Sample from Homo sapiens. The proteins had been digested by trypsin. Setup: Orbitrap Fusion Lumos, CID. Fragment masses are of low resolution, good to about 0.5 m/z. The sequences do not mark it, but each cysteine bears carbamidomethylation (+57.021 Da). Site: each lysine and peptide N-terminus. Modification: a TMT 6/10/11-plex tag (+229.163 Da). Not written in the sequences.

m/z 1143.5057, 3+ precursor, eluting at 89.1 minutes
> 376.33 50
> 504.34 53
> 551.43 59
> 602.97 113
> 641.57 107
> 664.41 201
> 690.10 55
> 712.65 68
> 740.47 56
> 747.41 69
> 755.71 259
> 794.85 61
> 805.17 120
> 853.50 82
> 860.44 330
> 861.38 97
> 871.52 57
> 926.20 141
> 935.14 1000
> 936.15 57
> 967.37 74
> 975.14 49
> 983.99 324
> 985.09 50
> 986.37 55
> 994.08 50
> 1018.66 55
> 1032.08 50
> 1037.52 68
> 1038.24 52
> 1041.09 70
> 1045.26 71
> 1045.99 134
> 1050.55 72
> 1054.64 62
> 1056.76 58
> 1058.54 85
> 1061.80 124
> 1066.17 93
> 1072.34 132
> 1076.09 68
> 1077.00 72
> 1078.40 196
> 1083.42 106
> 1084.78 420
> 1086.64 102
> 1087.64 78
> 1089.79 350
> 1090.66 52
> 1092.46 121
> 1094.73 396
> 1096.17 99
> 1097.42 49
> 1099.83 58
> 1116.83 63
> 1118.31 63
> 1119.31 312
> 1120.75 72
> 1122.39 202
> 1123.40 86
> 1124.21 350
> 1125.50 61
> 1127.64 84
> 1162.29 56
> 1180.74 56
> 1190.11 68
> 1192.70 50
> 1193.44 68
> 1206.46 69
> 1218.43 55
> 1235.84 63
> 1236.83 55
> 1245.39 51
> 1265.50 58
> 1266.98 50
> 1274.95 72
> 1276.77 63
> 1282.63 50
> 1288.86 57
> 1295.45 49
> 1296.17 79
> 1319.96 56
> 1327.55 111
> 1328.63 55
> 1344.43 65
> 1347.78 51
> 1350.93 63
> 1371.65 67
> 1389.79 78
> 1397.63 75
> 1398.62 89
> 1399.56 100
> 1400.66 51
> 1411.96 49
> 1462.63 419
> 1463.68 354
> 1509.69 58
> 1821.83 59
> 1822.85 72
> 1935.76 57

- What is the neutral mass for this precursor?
  From (m/z − 1.00728) × 3 we get 3427.495 Da.

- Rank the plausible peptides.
  MLESGLPEM[Oxidation]NDPYVLS[Phospho]PEDDDDHQK (0.90)

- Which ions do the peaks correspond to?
  y1 (376.33) | y2 (504.34) | y3 (641.57) | y9++ (664.41) | b5 (747.41) | y11-H3PO4++ (755.71) | y12-H3PO4++ (805.17) | b6 (860.44) | b6 iso1 (861.38) | y5 (871.52) | y14-H3PO4++ or y13++ (935.14) | y14++ (983.99) | y6 (986.37) | a8 (1058.54) | y7-H2O (1083.42) | b8 (1086.64) | b8 iso1 (1087.64) | y9 (1327.55) | y9 iso1 (1328.63) | b10 (1347.78) | b11 (1462.63) | b11 iso1 (1463.68) | y11-H3PO4 (1509.69) | b14 (1821.83) | b14 iso1 (1822.85)